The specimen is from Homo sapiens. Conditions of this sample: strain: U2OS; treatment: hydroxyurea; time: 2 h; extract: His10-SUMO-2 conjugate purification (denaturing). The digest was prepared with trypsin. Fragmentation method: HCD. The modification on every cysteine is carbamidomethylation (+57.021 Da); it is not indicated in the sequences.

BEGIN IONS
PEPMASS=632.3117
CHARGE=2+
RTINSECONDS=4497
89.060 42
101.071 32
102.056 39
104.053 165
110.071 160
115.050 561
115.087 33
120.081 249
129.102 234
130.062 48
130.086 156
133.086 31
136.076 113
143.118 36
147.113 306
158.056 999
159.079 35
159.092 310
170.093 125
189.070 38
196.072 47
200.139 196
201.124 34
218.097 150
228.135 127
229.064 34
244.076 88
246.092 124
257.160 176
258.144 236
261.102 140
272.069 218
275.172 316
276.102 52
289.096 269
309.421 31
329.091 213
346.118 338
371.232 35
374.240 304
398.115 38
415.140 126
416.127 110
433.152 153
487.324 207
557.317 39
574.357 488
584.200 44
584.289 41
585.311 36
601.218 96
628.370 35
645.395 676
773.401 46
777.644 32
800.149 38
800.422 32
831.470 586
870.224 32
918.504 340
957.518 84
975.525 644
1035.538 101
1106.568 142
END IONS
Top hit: (carb)-NMGSWASLVQK 0.99
Formula: C54H86N16O17S; Monoisotopic mass: 1262.6078 Da; Precursor mass error: +0.9 ppm; Matched intensity: 78%; Bond coverage: 10 of 10; Protein match: Bromodomain-containing protein 4 (BRD4, O60885); Protein's organism: Homo sapiens; Measured neutral mass: 1262.609 Da
Fragment matches: [(147.11, "y1+"), (275.17, "y2+"), (374.24, "y3+"), (487.32, "y4+"), (574.36, "y5+"), (645.40, "y6+"), (831.47, "y7+"), (918.50, "y8+"), (975.53, "y9+"), (1106.57, "y10+"), (158.06, "b1+"), (289.10, "b2+"), (346.12, "b3+"), (433.15, "b4+"), (129.10, "y1-H2O+"), (130.09, "y1-NH3+"), (257.16, "y2-H2O+"), (258.14, "y2-NH3+"), (628.37, "y6-NH3+"), (957.52, "y9-H2O+"), (272.07, "b2-NH3+"), (329.09, "b3-NH3+"), (415.14, "b4-H2O+"), (416.13, "b4-NH3+"), (601.22, "b5-H2O+"), (130.06, "a1+"), (261.10, "a2+"), (189.07, "internal-MG"), (200.14, "internal-VQ-CO"), (201.12, "internal-SL"), (228.14, "internal-VQ"), (276.10, "internal-MGS"), (371.23, "internal-ASLV"), (101.07, "Imm-Q"), (104.05, "Imm-M"), (159.09, "Imm-W")]